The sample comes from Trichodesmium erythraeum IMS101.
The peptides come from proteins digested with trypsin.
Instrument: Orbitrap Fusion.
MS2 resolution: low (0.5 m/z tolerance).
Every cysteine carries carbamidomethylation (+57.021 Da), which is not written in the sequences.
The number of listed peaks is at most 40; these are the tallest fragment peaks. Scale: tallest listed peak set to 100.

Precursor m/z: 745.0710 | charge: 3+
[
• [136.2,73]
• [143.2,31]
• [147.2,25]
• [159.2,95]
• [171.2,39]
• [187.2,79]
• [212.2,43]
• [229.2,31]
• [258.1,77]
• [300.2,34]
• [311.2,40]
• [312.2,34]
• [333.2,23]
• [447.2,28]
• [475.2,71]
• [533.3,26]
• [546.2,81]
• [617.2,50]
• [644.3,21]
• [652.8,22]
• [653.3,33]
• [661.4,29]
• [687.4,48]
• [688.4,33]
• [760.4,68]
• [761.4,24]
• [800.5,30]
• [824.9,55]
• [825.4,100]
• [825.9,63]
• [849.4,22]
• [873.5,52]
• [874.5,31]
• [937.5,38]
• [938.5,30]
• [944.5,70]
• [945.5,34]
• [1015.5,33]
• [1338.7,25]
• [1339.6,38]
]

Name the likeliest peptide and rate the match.
1. SVAVEVPNVSWQHIGGLDVVK - confident

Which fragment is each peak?
y1 147.2 | W immonium 159.2 | b2 187.2 | b3 258.1 | y12^3 447.2 | y10^2 533.3 | y7 687.4 | y8 800.5 | y15^2 825.4 | y9 937.5 | y12 1338.7

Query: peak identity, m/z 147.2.
The ion y1 gives the peak at m/z 147.2; it corresponds to the last residue (K), charge 1+.

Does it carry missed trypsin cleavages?
The peptide contains none.

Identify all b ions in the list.
b2 and b3.

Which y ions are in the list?
y1, y7, y8, y9, y10, y12 and y15.